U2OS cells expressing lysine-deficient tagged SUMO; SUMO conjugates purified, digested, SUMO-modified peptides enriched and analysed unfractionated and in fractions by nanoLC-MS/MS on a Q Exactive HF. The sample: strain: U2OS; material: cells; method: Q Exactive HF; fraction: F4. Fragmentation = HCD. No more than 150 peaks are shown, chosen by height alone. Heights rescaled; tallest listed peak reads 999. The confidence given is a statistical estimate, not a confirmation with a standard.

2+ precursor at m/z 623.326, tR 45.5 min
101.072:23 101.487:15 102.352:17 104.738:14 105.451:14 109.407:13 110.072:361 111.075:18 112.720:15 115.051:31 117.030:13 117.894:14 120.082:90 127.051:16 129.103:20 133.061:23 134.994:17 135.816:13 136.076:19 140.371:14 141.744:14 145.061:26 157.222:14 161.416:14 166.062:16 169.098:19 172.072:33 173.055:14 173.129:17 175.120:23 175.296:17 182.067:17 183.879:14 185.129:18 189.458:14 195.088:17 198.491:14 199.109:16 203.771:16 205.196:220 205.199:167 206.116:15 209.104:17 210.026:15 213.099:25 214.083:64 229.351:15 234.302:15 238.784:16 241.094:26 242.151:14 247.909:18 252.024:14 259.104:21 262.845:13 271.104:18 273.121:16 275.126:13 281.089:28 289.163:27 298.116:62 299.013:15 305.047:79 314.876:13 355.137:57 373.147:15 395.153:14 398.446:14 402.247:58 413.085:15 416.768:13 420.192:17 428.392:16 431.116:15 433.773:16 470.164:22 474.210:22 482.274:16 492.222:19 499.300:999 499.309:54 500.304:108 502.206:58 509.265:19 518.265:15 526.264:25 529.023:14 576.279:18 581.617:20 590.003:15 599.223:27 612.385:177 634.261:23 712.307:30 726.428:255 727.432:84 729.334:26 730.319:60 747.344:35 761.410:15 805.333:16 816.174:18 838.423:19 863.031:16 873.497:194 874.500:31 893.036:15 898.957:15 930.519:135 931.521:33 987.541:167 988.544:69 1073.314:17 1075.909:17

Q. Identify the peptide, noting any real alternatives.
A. GGGSGGFNLPLNR
Assignment confidence: 0.99

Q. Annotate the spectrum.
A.
175.12 → y1
289.16 → y2
402.25 → y3
499.30 → y4
612.39 → y5
726.43 → y6
873.50 → y7
930.52 → y8
987.54 → y9
115.05 → b2
172.07 → b3
259.10 → b4
373.15 → b6
634.26 → b8
747.34 → b9
482.27 → y4-NH3
241.09 → b4-H2O
298.12 → b5-H2O
355.14 → b6-H2O
502.21 → b7-H2O
729.33 → b9-H2O
730.32 → b9-NH3
127.05 → internal GS-H2O
145.06 → internal GS
120.08 → immonium F
500.30 → y4 iso1
727.43 → y6 iso1
874.50 → y7 iso1
931.52 → y8 iso1
988.54 → y9 iso1

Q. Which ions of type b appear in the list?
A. b2, b3, b4, b6, b8 and b9.

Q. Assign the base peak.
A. Identity of m/z 499.300: y4 - the last 4 residues (PLNR), charge 1+.

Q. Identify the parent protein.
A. Leucine-rich repeat and calponin homology domain-containing protein 1 (LRCH1, Q9Y2L9), residues 49 to 61.

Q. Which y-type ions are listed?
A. y1, y2, y3, y4, y5, y6, y7, y8 and y9.